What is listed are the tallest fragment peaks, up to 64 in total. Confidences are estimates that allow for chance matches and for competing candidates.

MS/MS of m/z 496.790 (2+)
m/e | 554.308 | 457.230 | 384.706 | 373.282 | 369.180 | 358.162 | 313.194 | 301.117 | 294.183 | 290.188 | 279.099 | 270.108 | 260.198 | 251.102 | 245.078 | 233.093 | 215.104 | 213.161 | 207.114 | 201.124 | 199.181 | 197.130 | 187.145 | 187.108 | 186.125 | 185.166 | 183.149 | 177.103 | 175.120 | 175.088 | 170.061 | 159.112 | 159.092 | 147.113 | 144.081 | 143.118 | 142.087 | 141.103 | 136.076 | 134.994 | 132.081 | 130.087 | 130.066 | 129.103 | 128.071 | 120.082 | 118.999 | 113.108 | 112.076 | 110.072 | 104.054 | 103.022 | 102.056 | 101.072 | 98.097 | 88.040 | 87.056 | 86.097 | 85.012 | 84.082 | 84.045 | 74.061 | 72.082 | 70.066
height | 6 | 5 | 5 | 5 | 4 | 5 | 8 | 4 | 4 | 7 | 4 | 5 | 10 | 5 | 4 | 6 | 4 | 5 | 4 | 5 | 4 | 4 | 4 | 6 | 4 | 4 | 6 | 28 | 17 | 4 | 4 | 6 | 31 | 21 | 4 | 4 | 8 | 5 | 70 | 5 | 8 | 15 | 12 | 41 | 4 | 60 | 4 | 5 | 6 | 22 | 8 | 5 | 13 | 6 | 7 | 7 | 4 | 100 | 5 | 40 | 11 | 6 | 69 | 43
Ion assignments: imm(V) = 72.082; imm(E-H2O) = 84.045; imm(K-NH3) = 84.082; imm(L/I) = 86.097; imm(D) = 88.040; imm(E) = 102.056; y1-H2O = 129.103; y1-NH3 = 130.087; imm(Y) = 136.076; y1 = 147.113; a2 = 251.102; y2 = 260.198; b2 = 279.099; DEI internal = 358.162; y3 = 373.282; DEIV internal = 457.230
Best match: YDEIVLLK
Reliability: moderate
Other candidates: YDEIVLIK, very low
I/L variants: identical fragment masses.

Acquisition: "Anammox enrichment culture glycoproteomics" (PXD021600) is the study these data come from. Species in the dataset: Candidatus Kuenenia stuttgartensis and Candidatus Brocadia sapporoensis. Sample conditions: material: enrichment culture biomass. Digest: trypsin. Recorded with HCD fragmentation (instrument: Q Exactive).